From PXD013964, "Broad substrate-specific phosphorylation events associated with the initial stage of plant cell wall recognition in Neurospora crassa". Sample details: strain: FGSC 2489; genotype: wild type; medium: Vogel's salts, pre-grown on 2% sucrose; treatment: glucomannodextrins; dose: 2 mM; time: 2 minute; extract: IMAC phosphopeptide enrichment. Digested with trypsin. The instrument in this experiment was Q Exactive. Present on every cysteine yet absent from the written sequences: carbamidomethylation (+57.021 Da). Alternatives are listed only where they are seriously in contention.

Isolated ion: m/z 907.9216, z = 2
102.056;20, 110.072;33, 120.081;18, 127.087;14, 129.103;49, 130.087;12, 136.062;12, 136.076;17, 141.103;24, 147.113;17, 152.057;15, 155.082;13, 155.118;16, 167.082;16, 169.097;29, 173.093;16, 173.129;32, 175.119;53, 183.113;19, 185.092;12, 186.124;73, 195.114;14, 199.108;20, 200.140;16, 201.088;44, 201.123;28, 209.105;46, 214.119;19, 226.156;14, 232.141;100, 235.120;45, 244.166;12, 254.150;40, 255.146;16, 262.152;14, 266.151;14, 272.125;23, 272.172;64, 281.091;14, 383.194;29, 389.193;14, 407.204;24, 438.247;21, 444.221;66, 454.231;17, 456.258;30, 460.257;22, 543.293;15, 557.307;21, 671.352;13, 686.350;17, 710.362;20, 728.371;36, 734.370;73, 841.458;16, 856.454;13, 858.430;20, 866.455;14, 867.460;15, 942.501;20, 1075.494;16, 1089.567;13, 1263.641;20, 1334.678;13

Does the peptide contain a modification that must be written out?
Modified: yes (phosphorylation on S1).

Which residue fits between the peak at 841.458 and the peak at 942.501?
The observed gap, 101.043, agrees with the residue mass of threonine (T), 101.048.

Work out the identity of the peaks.
  175.12 y1
  272.17 y2
  456.26 y4
  543.29 y5
  671.35 y7
  728.37 y8
  841.46 y9
  942.50 y10
  1089.57 y11
  1263.64 y13
  1334.68 y14
  281.09 b2
  255.15 y2-NH3
  438.25 y4-H2O
  710.36 y8-H2O
  183.11 b2-H3PO4
  254.15 b3-H3PO4
  383.19 b4-H3PO4
  454.23 b5-H3PO4
  272.13 int AEA
  102.06 imm E
  120.08 imm F

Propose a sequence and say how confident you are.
{"S(+79.97)IAEASSFTLGGASPSPR": "99%"}

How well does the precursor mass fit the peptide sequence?
Calculation gives m/z 907.9197, hence an error of +2.1 ppm.

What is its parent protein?
General amino-acid permease GAP1 (NCU05830, Q7S5L3), residues 32 to 49.

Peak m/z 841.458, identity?
The ion y9 gives the peak at m/z 841.458; it corresponds to the last 9 residues (LGGASPSPR), charge 1+.